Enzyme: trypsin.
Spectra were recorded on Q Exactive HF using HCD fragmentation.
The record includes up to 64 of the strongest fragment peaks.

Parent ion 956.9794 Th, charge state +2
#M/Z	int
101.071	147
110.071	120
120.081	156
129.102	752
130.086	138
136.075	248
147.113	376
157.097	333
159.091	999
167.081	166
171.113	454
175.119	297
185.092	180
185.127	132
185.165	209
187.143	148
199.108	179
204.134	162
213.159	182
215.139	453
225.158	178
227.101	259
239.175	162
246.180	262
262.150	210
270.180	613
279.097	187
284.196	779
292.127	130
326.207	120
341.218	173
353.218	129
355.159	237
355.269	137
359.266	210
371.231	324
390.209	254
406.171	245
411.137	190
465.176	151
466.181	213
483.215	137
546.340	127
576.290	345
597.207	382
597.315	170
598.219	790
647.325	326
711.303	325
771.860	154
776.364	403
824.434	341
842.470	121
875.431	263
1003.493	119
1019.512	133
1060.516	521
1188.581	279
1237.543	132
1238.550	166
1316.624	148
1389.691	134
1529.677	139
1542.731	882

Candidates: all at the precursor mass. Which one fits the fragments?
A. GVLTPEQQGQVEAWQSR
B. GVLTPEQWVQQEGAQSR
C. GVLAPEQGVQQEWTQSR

Option A: GVLTPEQQGQVEAWQSR. Matched b and y ions per candidate: 17 for A, 11 for B and 6 for C.

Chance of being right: 0.99
Identified fragments:
y_1+: 175.119
y_2+: 262.150
y_3+: 390.209
y_4+: 576.290
y_5+: 647.325
y_6+: 776.364
y_7+: 875.431
y_8+: 1003.493
y_9+: 1060.516
y_10+: 1188.581
y_11+: 1316.624
y_13+: 1542.731
y_13++: 771.860
b_2+: 157.097
b_3+: 270.180
b_4+: 371.231
b_6+: 597.315
b_4-H2O+: 353.218
a_2+: 129.102
internal TP-CO: 171.113
internal VL-CO: 185.165
internal LT-CO: 187.143
internal TP: 199.108
internal VL: 213.159
internal LT: 215.139
internal PE: 227.101
internal PEQ: 355.159
internal PEQQ: 483.215
imm. Q: 101.071
imm. W: 159.091